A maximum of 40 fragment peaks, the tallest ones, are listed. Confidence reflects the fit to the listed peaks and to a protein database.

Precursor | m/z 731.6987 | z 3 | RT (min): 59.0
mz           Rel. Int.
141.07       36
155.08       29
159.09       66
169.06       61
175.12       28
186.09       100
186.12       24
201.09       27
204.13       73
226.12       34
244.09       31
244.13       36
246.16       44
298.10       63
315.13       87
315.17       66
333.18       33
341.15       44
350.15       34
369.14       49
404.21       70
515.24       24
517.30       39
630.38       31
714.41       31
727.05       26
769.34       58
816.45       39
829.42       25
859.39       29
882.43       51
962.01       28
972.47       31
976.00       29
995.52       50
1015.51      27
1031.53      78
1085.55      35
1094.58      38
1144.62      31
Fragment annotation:
159.09 → imm W
169.06 → b2-NH3
186.09 → b2
186.12 → y2-H2O
201.09 → internal EA
204.13 → y2
244.09 → internal NE
244.13 → internal DK
298.10 → b3-NH3
315.13 → b3
315.17 → y3-H2O
333.18 → y3
350.15 → internal YW
369.14 → b4-NH3
404.21 → y4
517.30 → y5
630.38 → y6
816.45 → y8
1031.53 → y10
1144.62 → y11
Call: ANEAYWADKISQADLLAEGK
Probability: 0.99
Chemical formula: C97H149N25O33
Precursor mass error: -0.3 ppm
Bond coverage: 10 of 19
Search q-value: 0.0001
Organism: Madurella mycetomatis

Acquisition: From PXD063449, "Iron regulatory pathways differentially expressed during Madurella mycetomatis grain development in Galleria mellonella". This one is from Madurella mycetomatis. Experimental condition: strain: MM55; material: mycelia; treatment: iron limitation; time: 7 days; medium: iron-deplete yeast nitrogen base with glucose and glutamine, pH 6.5; extract: SDS lysate, FASP tryptic digest. Enzyme: trypsin. Mass spectrometer: Q Exactive. Fragmentation method: HCD.